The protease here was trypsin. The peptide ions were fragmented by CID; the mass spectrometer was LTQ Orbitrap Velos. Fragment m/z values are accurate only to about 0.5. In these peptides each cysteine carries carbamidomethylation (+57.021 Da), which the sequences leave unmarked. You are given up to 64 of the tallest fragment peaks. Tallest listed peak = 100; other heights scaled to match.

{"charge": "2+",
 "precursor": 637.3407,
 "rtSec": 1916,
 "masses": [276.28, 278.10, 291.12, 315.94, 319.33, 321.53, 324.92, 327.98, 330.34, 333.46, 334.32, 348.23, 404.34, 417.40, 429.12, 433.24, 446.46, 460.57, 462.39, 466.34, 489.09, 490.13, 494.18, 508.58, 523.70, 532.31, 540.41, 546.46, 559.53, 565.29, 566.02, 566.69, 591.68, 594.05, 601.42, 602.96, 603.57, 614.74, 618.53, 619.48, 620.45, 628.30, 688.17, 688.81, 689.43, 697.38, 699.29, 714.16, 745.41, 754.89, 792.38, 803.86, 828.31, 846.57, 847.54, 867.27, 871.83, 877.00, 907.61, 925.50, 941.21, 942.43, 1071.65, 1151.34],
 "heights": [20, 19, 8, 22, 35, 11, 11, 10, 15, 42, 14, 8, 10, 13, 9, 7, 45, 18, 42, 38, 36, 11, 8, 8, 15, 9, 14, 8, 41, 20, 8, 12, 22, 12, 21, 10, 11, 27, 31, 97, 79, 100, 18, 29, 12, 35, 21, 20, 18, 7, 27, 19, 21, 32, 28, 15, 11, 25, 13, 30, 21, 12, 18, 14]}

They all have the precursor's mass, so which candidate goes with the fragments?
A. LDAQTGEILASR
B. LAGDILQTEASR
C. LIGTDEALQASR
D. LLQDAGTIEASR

Choose A, LDAQTGEILASR. Count the b and y ions that match: 9 for A, 3 for B, 2 for C and 5 for D.

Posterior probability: 0.99
Fragment ions: y(3) 333.46, y(4) 446.46, y(10) 2+ 523.70, y(5) 559.53, parent-H2O 2+ 628.30, b(7)-H2O 697.38, y(7) 745.41, y(8) 846.57